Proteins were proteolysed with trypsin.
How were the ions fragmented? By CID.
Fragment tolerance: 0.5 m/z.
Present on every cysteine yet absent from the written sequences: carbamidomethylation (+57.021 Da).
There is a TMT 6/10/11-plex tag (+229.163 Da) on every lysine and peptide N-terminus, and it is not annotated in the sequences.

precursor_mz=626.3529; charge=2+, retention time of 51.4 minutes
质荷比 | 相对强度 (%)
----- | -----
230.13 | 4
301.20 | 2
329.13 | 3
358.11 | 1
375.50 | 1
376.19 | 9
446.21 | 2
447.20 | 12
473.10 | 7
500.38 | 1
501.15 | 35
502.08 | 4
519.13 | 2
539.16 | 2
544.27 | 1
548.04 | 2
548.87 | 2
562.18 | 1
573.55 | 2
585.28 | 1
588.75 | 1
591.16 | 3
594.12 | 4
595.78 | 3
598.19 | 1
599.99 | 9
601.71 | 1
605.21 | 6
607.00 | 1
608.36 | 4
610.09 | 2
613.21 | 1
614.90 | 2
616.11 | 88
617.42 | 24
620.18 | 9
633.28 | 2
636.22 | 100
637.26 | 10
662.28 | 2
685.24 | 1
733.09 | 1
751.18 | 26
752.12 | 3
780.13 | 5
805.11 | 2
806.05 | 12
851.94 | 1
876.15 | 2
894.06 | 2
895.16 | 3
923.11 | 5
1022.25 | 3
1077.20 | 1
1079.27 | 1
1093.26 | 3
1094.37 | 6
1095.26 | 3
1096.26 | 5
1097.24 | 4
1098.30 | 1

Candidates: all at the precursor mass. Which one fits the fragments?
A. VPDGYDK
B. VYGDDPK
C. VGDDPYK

Answer: C (VGDDPYK).

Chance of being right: 95%
Matched peaks:
301.20 → a1
329.13 → b1
376.19 → y1 or y4^2
473.10 → a3
501.15 → b3
502.08 → b3 iso1
616.11 → b4
617.42 → parent-H2O^2
636.22 → y3
637.26 → y3 iso1
751.18 → y4
752.12 → y4 iso1
876.15 → b6